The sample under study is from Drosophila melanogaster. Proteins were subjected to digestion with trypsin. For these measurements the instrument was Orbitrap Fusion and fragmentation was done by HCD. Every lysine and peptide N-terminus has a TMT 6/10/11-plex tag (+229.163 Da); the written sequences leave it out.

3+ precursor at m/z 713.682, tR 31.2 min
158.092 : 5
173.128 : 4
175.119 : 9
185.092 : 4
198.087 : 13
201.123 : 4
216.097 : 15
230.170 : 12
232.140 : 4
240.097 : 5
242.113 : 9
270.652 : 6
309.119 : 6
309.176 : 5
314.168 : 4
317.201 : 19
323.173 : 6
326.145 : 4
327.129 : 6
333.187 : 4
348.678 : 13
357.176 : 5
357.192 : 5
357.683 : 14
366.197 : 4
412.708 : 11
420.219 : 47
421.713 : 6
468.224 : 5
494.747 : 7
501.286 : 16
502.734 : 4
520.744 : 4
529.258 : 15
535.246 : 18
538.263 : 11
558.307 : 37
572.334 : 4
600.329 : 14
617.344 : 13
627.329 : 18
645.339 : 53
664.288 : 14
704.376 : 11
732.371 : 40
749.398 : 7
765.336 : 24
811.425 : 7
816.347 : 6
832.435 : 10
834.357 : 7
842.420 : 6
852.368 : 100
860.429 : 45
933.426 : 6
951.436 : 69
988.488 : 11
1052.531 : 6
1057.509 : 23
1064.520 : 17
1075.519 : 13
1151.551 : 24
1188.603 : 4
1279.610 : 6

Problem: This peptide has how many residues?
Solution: 19 residues long.

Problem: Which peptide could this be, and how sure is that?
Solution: SPSGSSQQSLVSTEDSTGR (prob. 99%)

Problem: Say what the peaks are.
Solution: 175.119: y1, 232.140: y2, 333.187: y3, 420.219: y4, 535.246: y5, 664.288: y6, 765.336: y7, 852.368: y8, 951.436: y9, 1064.520: y10, 1151.551: y11, 1279.610: y12, 317.201: b1, 501.286: b3, 558.307: b4, 645.339: b5, 732.371: b6, 860.429: b7, 988.488: b8, 1075.519: b9, 1188.603: b10, 158.092: y1-17, 834.357: y8-18, 933.426: y9-18, 627.329: b5-18, 842.420: b7-18, 1057.509: b9-18, 617.344: a5, 704.376: a6, 832.435: a7, 173.128: internal SL-28, 185.092: internal PS, 198.087: internal SQ-18, 201.123: internal SL, 216.097: internal SQ, 242.113: internal PSG, 230.170: tag ion

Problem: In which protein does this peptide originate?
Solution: Serine/threonine-protein kinase (PKD, A0A0B4KHC3), residues 173 to 191.

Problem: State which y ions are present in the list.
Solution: y1, y2, y3, y4, y5, y6, y7, y8, y9, y10, y11 and y12.

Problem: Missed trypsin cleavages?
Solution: None present.